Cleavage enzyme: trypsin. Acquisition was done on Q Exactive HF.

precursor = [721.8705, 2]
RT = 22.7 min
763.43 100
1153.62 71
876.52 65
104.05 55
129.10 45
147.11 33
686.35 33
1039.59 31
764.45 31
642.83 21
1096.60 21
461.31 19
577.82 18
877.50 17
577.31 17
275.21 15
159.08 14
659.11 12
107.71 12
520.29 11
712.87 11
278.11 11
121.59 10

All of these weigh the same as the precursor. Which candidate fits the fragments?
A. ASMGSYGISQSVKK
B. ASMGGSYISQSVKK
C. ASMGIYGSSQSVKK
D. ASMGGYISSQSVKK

Option D. Compare the matched b and y ions: 9 for A, 11 for B, 10 for C and 13 for D.

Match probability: 99%
Ion assignments: [(104.05, "Imm-M"), (129.10, "y1-18"), (147.11, "y1"), (159.08, "b2"), (275.21, "y2"), (278.11, "internal GGY"), (461.31, "y4"), (520.29, "y9^2"), (577.31, "y11^2"), (577.82, "y11^2 isotope"), (642.83, "y12^2"), (686.35, "y13^2"), (712.87, "precursor-18^2"), (763.43, "y7"), (876.52, "y8"), (1039.59, "y9"), (1096.60, "y10"), (1153.62, "y11")]